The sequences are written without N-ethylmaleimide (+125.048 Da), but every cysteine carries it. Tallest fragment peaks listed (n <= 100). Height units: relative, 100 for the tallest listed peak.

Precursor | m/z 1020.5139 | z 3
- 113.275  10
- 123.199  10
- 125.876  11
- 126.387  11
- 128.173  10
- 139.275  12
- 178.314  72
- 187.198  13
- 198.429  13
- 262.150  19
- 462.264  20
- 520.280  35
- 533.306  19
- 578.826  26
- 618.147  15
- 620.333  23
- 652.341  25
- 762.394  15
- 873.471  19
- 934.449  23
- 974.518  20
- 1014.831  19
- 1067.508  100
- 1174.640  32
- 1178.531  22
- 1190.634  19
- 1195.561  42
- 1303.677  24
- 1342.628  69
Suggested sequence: RTLSSVTQTTVEVDSLFQGQDFSASISR (fairly confident)
Mods: none; Calculated monoisotopic mass: 3058.5207 Da; Mass error: -0.3 ppm; Intensity explained: 60%; Bond coverage: 11 of 27; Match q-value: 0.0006; Order not shown by the fragments: R1-Q8, T10-V11, V13-L16, G19-F22, S25-I26, S27-R28
Fragment matches: y2 at 262.150; y4 at 462.264; y5 at 533.306; y6 at 620.333; b12 2+ at 652.341; b8 at 873.471; b9 at 974.518; precursor-NH3 3+ at 1014.831; y10 at 1067.508; b11 at 1174.640; y11-NH3 at 1178.531; y11 at 1195.561; b12 at 1303.677; y12 at 1342.628

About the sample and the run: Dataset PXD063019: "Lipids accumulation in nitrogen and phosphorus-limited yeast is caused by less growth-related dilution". Species listed for the study: Yarrowia lipolytica and Rhodotorula toruloides. Conditions of this sample: strain: IFO0880; material: cells; method: label-free data-dependent acquisition, Orbitrap Fusion Lumos. For digestion, trypsin was used. Fragment ions were generated by HCD.